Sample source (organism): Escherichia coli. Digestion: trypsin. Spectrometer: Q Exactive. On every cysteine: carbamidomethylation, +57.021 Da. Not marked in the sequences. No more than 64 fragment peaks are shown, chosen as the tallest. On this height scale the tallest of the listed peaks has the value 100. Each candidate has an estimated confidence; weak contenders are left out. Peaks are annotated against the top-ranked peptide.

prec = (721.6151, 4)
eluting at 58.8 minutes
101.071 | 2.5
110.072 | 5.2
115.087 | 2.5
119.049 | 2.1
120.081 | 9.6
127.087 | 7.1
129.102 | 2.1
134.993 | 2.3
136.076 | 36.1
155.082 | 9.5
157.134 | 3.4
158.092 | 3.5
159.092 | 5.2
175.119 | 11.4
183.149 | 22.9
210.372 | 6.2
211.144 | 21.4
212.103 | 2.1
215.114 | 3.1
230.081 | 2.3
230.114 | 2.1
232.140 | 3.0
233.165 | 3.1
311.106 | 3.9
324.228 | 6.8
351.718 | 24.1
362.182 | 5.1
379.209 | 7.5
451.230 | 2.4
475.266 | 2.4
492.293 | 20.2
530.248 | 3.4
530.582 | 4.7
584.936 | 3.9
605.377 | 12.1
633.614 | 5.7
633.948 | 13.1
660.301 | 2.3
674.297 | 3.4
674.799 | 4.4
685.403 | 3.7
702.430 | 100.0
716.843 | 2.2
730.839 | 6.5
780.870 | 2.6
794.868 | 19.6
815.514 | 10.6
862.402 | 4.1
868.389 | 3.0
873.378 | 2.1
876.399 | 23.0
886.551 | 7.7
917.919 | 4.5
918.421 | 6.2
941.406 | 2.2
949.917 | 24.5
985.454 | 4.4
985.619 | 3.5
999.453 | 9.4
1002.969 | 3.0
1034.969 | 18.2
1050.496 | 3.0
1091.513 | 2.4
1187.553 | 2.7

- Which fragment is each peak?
  175.12: y1
232.14: y2
379.21: y3
492.29: y4
605.38: y5
702.43: y6
351.72: y6^2
815.51: y7
886.55: y8
985.62: y9
155.08: b2
1050.50: b10
1187.55: b11
674.30: b12^2
730.84: b13^2
794.87: b14^2
530.25: b14^3
876.40: b15^2
949.92: b16^2
633.61: b16^3
999.45: b17^2
1034.97: b18^2
1091.51: b19^2
158.09: y1-NH3
215.11: y2-NH3
362.18: y3-NH3
475.27: y4-NH3
685.40: y6-NH3
941.41: b16-NH3^2
127.09: a2
183.15: internal PL-CO
211.14: internal PL
212.10: internal NP
311.11: internal YM[+15.9949]
324.23: internal IPL
101.07: immonium Q
110.07: immonium H
120.08: immonium F
136.08: immonium Y
530.58: b14^3 iso1
674.80: b12^2 iso1

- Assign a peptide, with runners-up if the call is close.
    GPLNNPADRDHCIQYM[+15.9949]VAIPLLFGR, high, 99%

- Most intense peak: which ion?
  m/z 702.430 corresponds to y6, i.e. the last 6 residues (PLLFGR), charge 1+.

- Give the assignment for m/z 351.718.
  The peak at m/z 351.718 is the ion y6^2, which here means the last 6 residues (PLLFGR), charge 2+.

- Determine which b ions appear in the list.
  b2, b10, b11, b12, b13, b14, b15, b16, b17, b18 and b19.